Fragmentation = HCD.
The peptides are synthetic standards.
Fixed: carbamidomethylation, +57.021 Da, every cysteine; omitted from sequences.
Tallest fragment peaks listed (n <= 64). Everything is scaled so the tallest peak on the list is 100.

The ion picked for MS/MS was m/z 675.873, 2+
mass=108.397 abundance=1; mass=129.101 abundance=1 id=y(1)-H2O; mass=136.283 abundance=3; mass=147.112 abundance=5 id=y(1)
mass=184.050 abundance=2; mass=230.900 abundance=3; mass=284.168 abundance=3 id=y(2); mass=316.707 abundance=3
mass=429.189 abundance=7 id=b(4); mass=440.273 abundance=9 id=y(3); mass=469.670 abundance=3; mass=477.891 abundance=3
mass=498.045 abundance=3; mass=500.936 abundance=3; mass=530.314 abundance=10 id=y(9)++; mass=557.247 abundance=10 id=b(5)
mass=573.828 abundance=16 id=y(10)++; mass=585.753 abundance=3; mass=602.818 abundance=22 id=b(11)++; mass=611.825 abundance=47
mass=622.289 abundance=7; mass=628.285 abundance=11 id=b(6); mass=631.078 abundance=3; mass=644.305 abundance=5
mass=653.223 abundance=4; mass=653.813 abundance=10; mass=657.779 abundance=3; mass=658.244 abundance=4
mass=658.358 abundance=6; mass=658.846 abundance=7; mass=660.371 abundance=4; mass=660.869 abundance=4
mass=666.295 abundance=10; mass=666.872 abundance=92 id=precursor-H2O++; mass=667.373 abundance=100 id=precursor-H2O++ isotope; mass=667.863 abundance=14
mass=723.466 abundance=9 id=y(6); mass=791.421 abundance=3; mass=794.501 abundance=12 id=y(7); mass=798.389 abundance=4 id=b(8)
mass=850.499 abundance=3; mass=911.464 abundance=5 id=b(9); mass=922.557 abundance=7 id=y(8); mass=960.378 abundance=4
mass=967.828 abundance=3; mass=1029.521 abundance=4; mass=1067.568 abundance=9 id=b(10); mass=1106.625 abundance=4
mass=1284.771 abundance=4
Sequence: GFSHQAGLIRHK
Confidence in the match: 0.99
Competing matches: none in contention
Modifications: none
Monoisotopic mass: 1349.7317 Da
Intensity explained: 65%
Bonds covered: 9 of 11
Precursor neutral mass: 1349.731 Da